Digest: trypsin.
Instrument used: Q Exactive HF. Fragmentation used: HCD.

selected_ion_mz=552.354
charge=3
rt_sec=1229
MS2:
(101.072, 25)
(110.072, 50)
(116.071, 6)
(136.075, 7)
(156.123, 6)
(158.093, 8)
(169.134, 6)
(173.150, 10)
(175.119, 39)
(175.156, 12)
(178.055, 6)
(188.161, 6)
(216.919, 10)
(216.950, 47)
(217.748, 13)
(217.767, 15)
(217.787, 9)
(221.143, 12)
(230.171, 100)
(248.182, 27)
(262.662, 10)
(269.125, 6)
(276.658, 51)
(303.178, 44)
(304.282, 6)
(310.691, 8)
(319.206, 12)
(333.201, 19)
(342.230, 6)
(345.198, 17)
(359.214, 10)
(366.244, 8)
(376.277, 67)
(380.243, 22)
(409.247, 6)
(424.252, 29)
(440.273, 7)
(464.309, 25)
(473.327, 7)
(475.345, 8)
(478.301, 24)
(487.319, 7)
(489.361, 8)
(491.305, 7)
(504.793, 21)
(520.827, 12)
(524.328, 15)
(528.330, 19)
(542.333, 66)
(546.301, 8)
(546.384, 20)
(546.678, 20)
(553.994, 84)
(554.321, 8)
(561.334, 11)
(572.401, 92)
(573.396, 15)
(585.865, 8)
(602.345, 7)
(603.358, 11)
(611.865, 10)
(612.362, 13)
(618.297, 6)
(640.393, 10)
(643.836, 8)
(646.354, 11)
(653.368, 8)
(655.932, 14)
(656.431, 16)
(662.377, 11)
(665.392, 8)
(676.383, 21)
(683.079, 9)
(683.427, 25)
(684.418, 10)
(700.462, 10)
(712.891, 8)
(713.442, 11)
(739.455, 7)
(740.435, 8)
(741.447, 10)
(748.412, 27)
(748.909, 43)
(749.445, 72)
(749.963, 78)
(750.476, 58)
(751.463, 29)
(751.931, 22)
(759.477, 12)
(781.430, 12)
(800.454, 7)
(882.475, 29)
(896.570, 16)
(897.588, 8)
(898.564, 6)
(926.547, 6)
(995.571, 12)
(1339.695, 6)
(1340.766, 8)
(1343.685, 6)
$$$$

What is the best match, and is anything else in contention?
(tmt)-DGK(tmt)PVQPVK(tmt)
Estimated probability: 0.99

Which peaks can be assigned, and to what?
230.171,cleaved tag
572.401,y3
376.277,y1
542.333,b6++
101.072,imm(Q)
683.427,y4-NH3
478.301,b5++
380.243,b3++
546.678,prec-NH3+++
345.198,b1
896.570,y6
656.431,y8++ iso1
655.932,y8++
759.477,b3
640.393,b8++
700.462,y4
475.345,y2

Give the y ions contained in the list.
y1, y2, y3, y4, y6 and y8.

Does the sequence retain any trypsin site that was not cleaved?
No site was missed.

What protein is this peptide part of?
Zinc finger matrin-type protein 2 (Zmat2, A6J341), residues 37 to 45.

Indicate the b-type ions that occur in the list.
b1, b3, b5, b6 and b8.